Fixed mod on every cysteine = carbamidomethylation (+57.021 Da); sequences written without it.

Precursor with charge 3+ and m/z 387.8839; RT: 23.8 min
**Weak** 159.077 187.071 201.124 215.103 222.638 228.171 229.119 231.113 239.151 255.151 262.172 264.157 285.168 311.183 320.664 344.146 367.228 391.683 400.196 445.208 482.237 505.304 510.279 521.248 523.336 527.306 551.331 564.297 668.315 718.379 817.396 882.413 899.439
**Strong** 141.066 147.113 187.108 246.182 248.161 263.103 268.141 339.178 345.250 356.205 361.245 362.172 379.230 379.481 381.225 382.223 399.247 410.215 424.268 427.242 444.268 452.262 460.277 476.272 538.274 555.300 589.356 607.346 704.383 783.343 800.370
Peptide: QRAAQFDVVK
Conf.: 99%
Runners-up: n/a
Mods: none
Calculated monoisotopic mass: 1160.6302 Da
Matched intensity: 50%
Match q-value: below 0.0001
Measured neutral mass: 1160.630 Da
Annotation: 147.113 -> y1, 246.182 -> y2, 345.250 -> y3, 460.277 -> y4, 607.346 -> y5, 285.168 -> b2, 356.205 -> b3, 427.242 -> b4, 555.300 -> b5, 817.396 -> b7, 228.171 -> y2-H2O, 718.379 -> y6-NH3, 268.141 -> b2-NH3, 339.178 -> b3-NH3, 410.215 -> b4-NH3, 538.274 -> b5-NH3, 800.370 -> b7-NH3, 400.196 -> b7-H2O^2, 899.439 -> b8-NH3, 399.247 -> a4, 527.306 -> a5, 187.108 -> int(DV-CO), 215.103 -> int(DV), 263.103 -> int(FD), 362.172 -> int(FDV)

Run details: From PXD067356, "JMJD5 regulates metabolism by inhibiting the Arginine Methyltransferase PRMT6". The study's record names Homo sapiens and Mus musculus. The sample: genotype: JMJD5 catalytically dead mutant. Enzyme used for proteolysis: trypsin. Acquisition details: instrument Orbitrap Fusion Lumos, fragmentation HCD.